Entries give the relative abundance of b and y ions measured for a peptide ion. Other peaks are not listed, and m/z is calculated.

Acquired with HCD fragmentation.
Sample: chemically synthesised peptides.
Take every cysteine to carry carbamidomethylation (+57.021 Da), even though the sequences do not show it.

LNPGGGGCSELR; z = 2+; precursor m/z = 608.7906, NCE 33
175.119/0.039 [y1]
228.134/0.111 [b2]
288.203/0.057 [y2]
418.190/0.009 [y8++]
446.701/0.009 [y9++]
495.227/1.000 [y10++]
504.278/0.018 [y4]
552.249/0.014 [y11++]
664.308/0.018 [y5]
721.330/0.030 [y6]
778.351/0.054 [y7]
835.373/0.151 [y8]
892.394/0.278 [y9]
989.447/0.292 [y10]

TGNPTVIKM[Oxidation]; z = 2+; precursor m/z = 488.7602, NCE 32
159.076/0.413 [b2]
166.053/0.256 [y1]
273.119/0.315 [b3]
294.148/0.665 [y2]
352.704/0.645 [y6++]
370.172/0.014 [b4]
407.232/0.388 [y3]
409.726/0.033 [y7++]
506.301/0.213 [y4]
570.288/0.027 [b6]
607.348/0.251 [y5]
683.372/0.007 [b7]
704.401/1.000 [y6]
811.467/0.021 [b8]
818.444/0.055 [y7]
875.466/0.051 [y8]

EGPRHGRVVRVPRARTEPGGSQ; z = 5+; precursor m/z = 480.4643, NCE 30
147.076/1.000 [y1]
234.108/0.203 [y2]
382.220/0.086 [b10+++]
395.707/0.182 [b7++]
722.402/0.130 [b20+++]

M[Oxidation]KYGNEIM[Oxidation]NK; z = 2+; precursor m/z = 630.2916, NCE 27
147.113/0.083 [y1]
261.156/0.188 [y2]
276.138/0.581 [b2]
408.191/0.210 [y3]
439.201/0.341 [b3]
492.726/0.020 [y8++]
496.222/0.042 [b4]
500.217/0.015 [b8++]
521.275/0.160 [y4]
556.774/0.097 [y9++]
610.265/0.037 [b5]
650.318/0.068 [y5]
739.308/0.092 [b6]
764.361/0.089 [y6]
821.382/0.608 [y7]
852.392/0.112 [b7]
984.445/1.000 [y8]
999.427/0.086 [b8]
1112.541/0.037 [y9]
1113.470/0.071 [b9]

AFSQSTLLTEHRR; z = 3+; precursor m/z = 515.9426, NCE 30
175.119/0.185 [y1]
219.113/0.110 [b2]
462.772/0.035 [y7++]
468.279/0.038 [y3]
513.296/0.058 [y8++]
556.812/0.267 [y9++]
620.841/0.120 [y10++]
664.357/1.000 [y11++]
737.892/0.072 [y12++]

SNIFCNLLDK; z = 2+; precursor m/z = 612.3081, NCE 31
147.113/0.055 [y1]
202.082/1.000 [b2]
262.140/0.142 [y2]
315.166/0.186 [b3]
375.224/0.109 [y3]
381.694/0.003 [y6++]
455.229/0.039 [y7++]
462.235/0.016 [b4]
488.308/0.054 [y4]
511.771/0.026 [y8++]
602.351/0.122 [y5]
622.265/0.004 [b5]
736.308/0.004 [b6]
762.381/0.530 [y6]
849.392/0.013 [b7]
909.450/0.938 [y7]
1022.534/0.273 [y8]

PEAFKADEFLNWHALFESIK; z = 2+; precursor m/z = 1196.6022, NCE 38
147.113/0.104 [y1]
227.103/0.708 [b2]
260.197/0.057 [y2]
298.140/1.000 [b3]
347.229/0.162 [y3]
445.208/0.163 [b4]
476.271/0.084 [y4]
573.303/0.094 [b5]
623.340/0.189 [y5]
644.340/0.080 [b6]
736.424/0.139 [y6]
759.367/0.064 [b7]
793.375/0.068 [b13++]
807.461/0.184 [y7]
828.894/0.047 [b14++]
885.436/0.021 [b15++]
888.410/0.050 [b8]
944.520/0.161 [y8]
1035.478/0.018 [b9]
1130.599/0.059 [y9]
1148.562/0.044 [b10]
1244.642/0.067 [y10]
1262.605/0.052 [b11]
1357.726/0.021 [y11]
1448.684/0.043 [b12]
1819.901/0.014 [y15]

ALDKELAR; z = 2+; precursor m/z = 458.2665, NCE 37
175.119/0.361 [y1]
185.128/0.203 [b2]
246.156/0.111 [y2]
308.692/0.128 [y5++]
359.240/0.400 [y3]
366.206/0.132 [y6++]
422.748/0.094 [y7++]
428.250/0.019 [b4]
488.283/0.726 [y4]
557.293/0.046 [b5]
616.378/0.639 [y5]
670.377/0.018 [b6]
731.405/1.000 [y6]
844.489/0.051 [y7]

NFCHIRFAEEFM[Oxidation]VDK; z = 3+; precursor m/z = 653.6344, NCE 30
147.113/0.420 [y1]
262.140/0.313 [y2]
361.208/0.149 [y3]
414.700/0.083 [b6++]
422.149/0.060 [b3]
488.235/0.050 [b7++]
523.753/0.145 [b8++]
559.208/0.058 [b4]
644.306/0.322 [y10++]
652.796/0.233 [b10++]
655.312/0.054 [y5]
700.848/0.298 [y11++]
726.330/0.079 [b11++]
769.377/0.521 [y12++]
784.355/0.057 [y6]
799.848/0.215 [b12++]
849.382/1.000 [b13++]
849.392/1.000 [y13++]

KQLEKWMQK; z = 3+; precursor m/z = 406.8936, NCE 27
147.113/0.291 [y1]
257.161/0.146 [b2]
275.171/0.158 [y2]
296.649/0.097 [y4++]
360.697/0.094 [y5++]
370.245/0.084 [b3]
406.212/0.525 [y3]
407.235/1.000 [b6++]
425.218/0.033 [y6++]
472.755/0.111 [b7++]
481.760/0.300 [y7++]
499.287/0.149 [b4]
536.784/0.484 [b8++]
545.789/0.394 [y8++]
592.291/0.519 [y4]
627.382/0.150 [b5]
720.386/0.137 [y5]
813.462/0.025 [b6]
849.429/0.101 [y6]
962.513/0.030 [y7]

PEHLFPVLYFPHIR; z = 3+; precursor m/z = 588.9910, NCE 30
175.119/0.194 [y1]
227.103/0.063 [b2]
261.661/0.253 [y4++]
335.195/0.091 [y5++]
361.187/0.272 [b6++]
364.162/0.078 [b3]
410.721/0.141 [b7++]
467.263/0.112 [b8++]
477.246/0.100 [b4]
522.315/1.000 [y4]
571.329/0.139 [y9++]
624.314/0.452 [b5]
669.383/0.385 [y5]
820.435/0.374 [b7]
832.446/0.554 [y6]
933.519/0.307 [b8]
945.531/0.298 [y7]
1096.583/0.151 [b9]
1141.652/0.079 [y9]

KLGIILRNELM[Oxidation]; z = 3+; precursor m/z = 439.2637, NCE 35
166.053/1.000 [y1]
242.186/0.074 [b2]
279.137/0.064 [y2]
299.208/0.022 [b3]
397.784/0.027 [b7++]
454.806/0.072 [b8++]
519.327/0.558 [b9++]
525.376/0.054 [b5]
575.869/0.085 [b10++]
638.460/0.005 [b6]
678.324/0.026 [y5]
791.408/0.030 [y6]
794.561/0.004 [b7]
904.492/0.006 [y7]
1037.647/0.052 [b9]

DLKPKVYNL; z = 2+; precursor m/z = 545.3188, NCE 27
132.102/0.046 [y1]
229.118/0.140 [b2]
246.145/0.109 [y2]
357.213/0.039 [b3]
367.216/0.005 [y6++]
409.208/0.038 [y3]
422.750/0.079 [b7++]
431.263/0.236 [y7++]
454.266/0.007 [b4]
479.771/0.046 [b8++]
487.805/0.145 [y8++]
508.277/0.019 [y4]
582.361/0.016 [b5]
636.372/0.022 [y5]
681.429/0.079 [b6]
733.424/1.000 [y6]
844.493/0.192 [b7]
861.519/0.171 [y7]
958.536/0.037 [b8]

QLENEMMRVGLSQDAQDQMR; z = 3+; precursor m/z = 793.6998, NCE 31
175.119/0.837 [y1]
242.150/0.715 [b2]
434.218/0.781 [y3]
549.245/0.237 [y4]
677.304/0.274 [y5]
748.341/0.989 [y6]
817.891/0.216 [y14++]
863.368/0.735 [y7]
883.411/1.000 [y15++]
1004.953/0.667 [y17++]
1069.475/0.725 [y18++]
1078.458/0.236 [y9]
1248.564/0.178 [y11]